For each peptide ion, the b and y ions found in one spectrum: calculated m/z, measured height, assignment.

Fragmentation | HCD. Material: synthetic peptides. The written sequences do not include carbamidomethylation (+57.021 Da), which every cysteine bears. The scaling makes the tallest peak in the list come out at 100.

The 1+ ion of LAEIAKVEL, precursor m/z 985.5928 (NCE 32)
[185.13:28] (b2)
[261.14:2] (y2)
[314.17:100] (b3)
[360.21:4] (y3)
[427.26:31] (b4)
[488.31:27] (y4)
[498.29:36] (b5)
[559.34:20] (y5)
[626.39:14] (b6)
[672.43:4] (y6)
[725.46:70] (b7)
[801.47:2] (y7)
[854.50:26] (b8)

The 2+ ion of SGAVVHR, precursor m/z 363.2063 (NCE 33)
[145.06:57] (b2)
[175.12:65] (y1)
[216.10:43] (b3)
[255.66:11] (y4(2+))
[291.18:7] (y5(2+))
[312.18:42] (y2)
[315.17:6] (b4)
[319.69:4] (y6(2+))
[411.25:100] (y3)
[510.31:57] (y4)
[581.35:28] (y5)
[638.37:20] (y6)

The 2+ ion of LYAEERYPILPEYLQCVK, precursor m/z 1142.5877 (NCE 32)
[147.11:23] (y1)
[246.18:18] (y2)
[277.15:18] (b2)
[406.21:64] (y3)
[534.27:23] (y4)
[647.35:18] (y5)
[762.38:23] (b6)
[810.42:14] (y6)
[819.41:9] (b13(2+))
[904.47:5] (y14(2+))
[925.44:23] (b7)
[1004.51:5] (y16(2+))
[1022.49:5] (b8)
[1036.51:59] (y8)
[1135.58:36] (b9)
[1149.60:14] (y9)
[1248.66:100] (b10)
[1359.73:9] (y11)
[1474.76:23] (b12)
[1637.82:9] (b13)
[1750.91:9] (b14)

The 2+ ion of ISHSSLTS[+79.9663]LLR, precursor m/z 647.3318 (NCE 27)
[175.12:15] (y1)
[201.12:10] (b2)
[288.20:5] (y2)
[338.18:43] (b3)
[401.29:12] (y3)
[425.21:22] (b4)
[512.25:7] (b5)
[547.27:100] (y9(2+))
[568.29:7] (y4)
[590.79:54] (y10(2+))
[625.33:12] (b6)
[669.33:5] (y5)
[726.38:3] (b7)
[782.42:8] (y6)
[869.45:25] (y7)
[956.48:47] (y8)
[1093.54:5] (y9)
[1119.54:3] (b10)

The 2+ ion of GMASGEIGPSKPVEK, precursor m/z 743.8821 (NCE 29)
[147.11:14] (y1)
[189.07:29] (b2)
[260.11:11] (b3)
[276.16:16] (y2)
[347.14:9] (b4)
[375.22:3] (y3)
[404.16:4] (b5)
[421.24:2] (y8(2+))
[472.28:65] (y4)
[477.78:6] (y9(2+))
[533.20:23] (b6)
[542.31:2] (y10(2+))
[570.82:14] (y11(2+))
[600.37:5] (y5)
[614.33:27] (y12(2+))
[646.29:13] (b7)
[649.85:27] (y13(2+))
[703.31:8] (b8)
[715.37:2] (y14(2+))
[784.46:43] (y7)
[841.48:100] (y8)
[887.39:3] (b10)
[954.56:40] (y9)
[1015.49:6] (b11)
[1083.60:9] (y10)
[1140.63:24] (y11)
[1211.61:6] (b13)
[1227.66:16] (y12)
[1298.70:7] (y13)
[1340.65:7] (b14)

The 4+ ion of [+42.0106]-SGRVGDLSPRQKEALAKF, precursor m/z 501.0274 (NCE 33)
[166.09:17] (y1)
[239.65:2] (y4(2+))
[294.18:18] (y2)
[307.65:1] (b6(2+))
[343.17:6] (b3)
[365.22:14] (y3)
[396.57:5] (y10(3+))
[407.71:4] (b8(2+))
[425.58:1] (y11(3+))
[442.24:3] (b4)
[463.27:6] (y12(3+))
[478.30:7] (y4)
[484.92:10] (b13(3+))
[499.26:6] (b5)
[508.60:5] (b14(3+))
[534.28:3] (b10(2+))
[549.34:10] (y5)
[594.35:28] (y10(2+))
[598.31:5] (b11(2+))
[612.67:6] (b17(3+))
[614.29:100] (b6)
[624.69:7] (y17(3+))
[637.86:11] (y11(2+))
[662.36:22] (b12(2+))
[678.38:4] (y6)
[694.41:3] (y12(2+))
[726.88:7] (b13(2+))
[727.37:28] (b7)
[762.40:5] (b14(2+))
[780.43:1] (y14(2+))
[814.41:4] (b8)
[818.94:5] (b15(2+))
[854.46:9] (b16(2+))

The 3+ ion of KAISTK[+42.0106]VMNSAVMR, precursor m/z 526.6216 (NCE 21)
[175.12:5] (y1)
[306.16:5] (y2)
[313.22:7] (b3)
[336.21:35] (b6(2+))
[339.17:14] (y6(2+))
[385.74:46] (b7(2+))
[404.69:23] (y7(2+))
[405.23:26] (y3)
[451.26:12] (b8(2+))
[454.23:7] (y8(2+))
[476.26:38] (y4)
[508.28:14] (b9(2+))
[539.28:6] (y9(2+))
[551.80:30] (b10(2+))
[563.30:45] (y5)
[633.32:6] (y11(2+))
[671.41:59] (b6)
[677.34:100] (y6)
[770.48:90] (b7)
[808.38:61] (y7)
[901.52:13] (b8)
[907.45:16] (y8)

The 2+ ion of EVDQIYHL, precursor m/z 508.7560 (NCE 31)
[229.12:14] (b2)
[269.16:100] (y2)
[432.22:74] (y3)
[545.31:41] (y4)
[673.37:8] (y5)
[788.39:63] (y6)
[887.46:3] (y7)

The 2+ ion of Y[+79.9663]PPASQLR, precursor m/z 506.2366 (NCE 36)
[175.12:7] (y1)
[288.20:2] (y2)
[336.20:14] (y6(2+))
[341.09:5] (b2)
[384.72:22] (y7(2+))
[416.26:2] (y3)
[503.29:13] (y4)
[574.33:14] (y5)
[671.38:100] (y6)
[768.44:2] (y7)

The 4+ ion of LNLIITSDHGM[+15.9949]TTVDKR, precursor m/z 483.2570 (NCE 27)
[175.12:5] (y1)
[228.13:56] (b2)
[303.21:30] (y2)
[341.22:21] (b3)
[354.18:2] (y9(3+))
[418.24:5] (y3)
[421.53:3] (y11(3+))
[454.30:3] (b4)
[455.21:16] (y12(3+))
[462.23:2] (y8(2+))
[492.91:42] (y13(3+))
[517.31:3] (y4)
[530.60:8] (y14(3+))
[530.76:13] (y9(2+))
[568.30:7] (y15(3+))
[588.28:3] (y10(2+))
[606.31:16] (b11(2+))
[618.36:2] (y5)
[631.79:30] (y11(2+))
[656.83:3] (b12(2+))
[682.32:100] (y12(2+))
[707.36:9] (b13(2+))
[719.40:2] (y6)
[738.86:94] (y13(2+))
[795.40:26] (y14(2+))
[923.46:2] (y8)

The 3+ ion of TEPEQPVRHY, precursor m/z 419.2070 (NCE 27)
[182.08:3] (y1)
[231.10:28] (b2)
[319.14:3] (y2)
[336.18:3] (y5(2+))
[400.21:3] (y6(2+))
[464.74:5] (y7(2+))
[475.24:4] (y3)
[513.26:100] (y8(2+))
[574.31:2] (y4)
[671.36:50] (y5)
[799.42:19] (y6)
[928.46:11] (y7)